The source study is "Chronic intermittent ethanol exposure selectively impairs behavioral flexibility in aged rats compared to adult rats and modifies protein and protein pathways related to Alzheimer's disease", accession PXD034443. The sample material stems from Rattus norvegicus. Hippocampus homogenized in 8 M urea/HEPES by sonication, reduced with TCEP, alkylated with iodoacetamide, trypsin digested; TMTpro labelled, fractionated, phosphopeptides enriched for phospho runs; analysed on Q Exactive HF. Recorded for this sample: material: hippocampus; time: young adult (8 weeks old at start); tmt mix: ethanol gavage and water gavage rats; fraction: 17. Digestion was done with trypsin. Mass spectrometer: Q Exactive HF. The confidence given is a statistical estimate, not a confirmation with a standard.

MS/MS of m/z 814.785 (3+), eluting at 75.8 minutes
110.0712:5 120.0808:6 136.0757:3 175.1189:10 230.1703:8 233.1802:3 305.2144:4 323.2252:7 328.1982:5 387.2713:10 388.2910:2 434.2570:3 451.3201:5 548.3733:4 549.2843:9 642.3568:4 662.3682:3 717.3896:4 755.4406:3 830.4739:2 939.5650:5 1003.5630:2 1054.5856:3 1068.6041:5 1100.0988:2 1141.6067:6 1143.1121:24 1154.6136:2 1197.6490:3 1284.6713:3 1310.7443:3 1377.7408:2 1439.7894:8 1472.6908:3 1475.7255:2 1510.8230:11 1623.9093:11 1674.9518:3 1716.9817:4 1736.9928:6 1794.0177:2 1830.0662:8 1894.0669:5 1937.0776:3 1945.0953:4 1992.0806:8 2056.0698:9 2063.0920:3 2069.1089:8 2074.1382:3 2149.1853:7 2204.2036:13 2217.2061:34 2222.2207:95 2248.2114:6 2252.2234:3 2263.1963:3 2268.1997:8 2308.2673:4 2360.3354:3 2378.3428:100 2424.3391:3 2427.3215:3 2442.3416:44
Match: (tmtpro)-EDISK(tmtpro)EEALLGM(ox)DLVR, probability 0.99
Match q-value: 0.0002 | Residues the ladder does not order: S4-E6, M12-D13, L14-V15
Fragment ions: 175.1189 -> y1+; 305.2144 -> intact tag; 387.2713 -> y3+; 434.2570 -> b1+; 549.2843 -> b2+; 642.3568 -> y6-CH4SO+; 662.3682 -> b3+; 755.4406 -> y7-CH4SO+; 939.5650 -> y9-CH4SO+; 1003.5630 -> y9+; 1068.6041 -> y10-CH4SO+; 1197.6490 -> y11-CH4SO+; 1310.7443 -> b6+; 1439.7894 -> b7+; 1510.8230 -> b8+; 1623.9093 -> b9+; 1716.9817 -> y13-CH4SO+; 1736.9928 -> b10+; 1794.0177 -> b11+; 1830.0662 -> y14-CH4SO+; 1894.0669 -> y14+; 1945.0953 -> y15-CH4SO+; 1992.0806 -> y15-NH3+; 2056.0698 -> b13+; 2442.3416 -> precursor+